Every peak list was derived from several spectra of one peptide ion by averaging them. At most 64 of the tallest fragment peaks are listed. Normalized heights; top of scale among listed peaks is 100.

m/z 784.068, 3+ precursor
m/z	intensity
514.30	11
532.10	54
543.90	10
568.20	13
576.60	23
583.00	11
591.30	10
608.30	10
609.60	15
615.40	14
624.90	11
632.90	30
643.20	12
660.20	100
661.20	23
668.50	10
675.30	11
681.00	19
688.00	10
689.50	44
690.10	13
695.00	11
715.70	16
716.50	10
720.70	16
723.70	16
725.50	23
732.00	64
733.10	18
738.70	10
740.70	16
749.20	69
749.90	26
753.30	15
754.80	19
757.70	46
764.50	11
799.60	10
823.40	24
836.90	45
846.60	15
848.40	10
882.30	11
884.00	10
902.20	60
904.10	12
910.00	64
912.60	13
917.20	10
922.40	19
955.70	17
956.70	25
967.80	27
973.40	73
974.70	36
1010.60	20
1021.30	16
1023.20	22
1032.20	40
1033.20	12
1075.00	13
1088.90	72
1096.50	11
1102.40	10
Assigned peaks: y4+ (532.10) | y5+ (660.20) | y7+ (902.20) | y8+ (973.40) | y13++ (764.50) | b7+ (823.40) | b8+ (922.40) | b11++ (632.90) | b12++ (689.50) | b16++ (910.00) | b18++ (1032.20) | b19++ (1088.90) | y5+ M+1 (661.20)
Proposed sequence: LQEHVDTVNDLIAELQDELR (99%)
Modified residues: none | Calculated monoisotopic mass: 2349.1812 Da | Protein match: Kinetochore protein ndc80 (ndc80, Q10198)

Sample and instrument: The sample material stems from Schizosaccharomyces pombe. Which fragmentation method? CID. The fragment scans are low resolution (about ±0.5 m/z).